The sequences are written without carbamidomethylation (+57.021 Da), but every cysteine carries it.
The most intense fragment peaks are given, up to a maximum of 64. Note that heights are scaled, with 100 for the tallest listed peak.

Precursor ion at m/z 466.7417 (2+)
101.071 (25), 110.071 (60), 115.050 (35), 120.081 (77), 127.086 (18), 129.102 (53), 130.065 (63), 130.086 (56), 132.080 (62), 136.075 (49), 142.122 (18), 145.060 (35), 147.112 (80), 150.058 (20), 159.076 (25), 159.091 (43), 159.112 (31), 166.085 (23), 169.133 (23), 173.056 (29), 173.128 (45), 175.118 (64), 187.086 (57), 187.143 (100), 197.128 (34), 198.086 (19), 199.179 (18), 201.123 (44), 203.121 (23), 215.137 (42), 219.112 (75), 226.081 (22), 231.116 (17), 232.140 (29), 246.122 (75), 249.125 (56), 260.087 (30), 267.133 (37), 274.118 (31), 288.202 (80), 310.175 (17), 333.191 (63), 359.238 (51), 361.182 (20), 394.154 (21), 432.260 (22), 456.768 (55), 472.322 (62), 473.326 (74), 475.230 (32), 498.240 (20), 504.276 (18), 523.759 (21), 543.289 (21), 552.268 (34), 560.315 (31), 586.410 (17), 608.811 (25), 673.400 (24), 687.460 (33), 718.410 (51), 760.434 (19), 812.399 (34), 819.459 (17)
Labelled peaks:
147.112  y1
333.191  y2
432.260  y3
560.315  y4
673.400  y5
760.434  y6
173.056  b2
260.087  b3
129.102  y1-H2O
130.086  y1-NH3
543.289  y4-NH3
145.060  a2
101.071  immonium Q
159.091  immonium W
Potential peptides:
1. DGSLQVWK 90%
Error: -8.0 ppm
Observed mass: 931.469 Da
Order not shown by the fragments: D1-G2

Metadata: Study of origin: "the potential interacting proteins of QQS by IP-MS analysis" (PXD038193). Material from Arabidopsis thaliana was analysed. Digestion was done with trypsin. Which instrument and fragmentation? LTQ and HCD.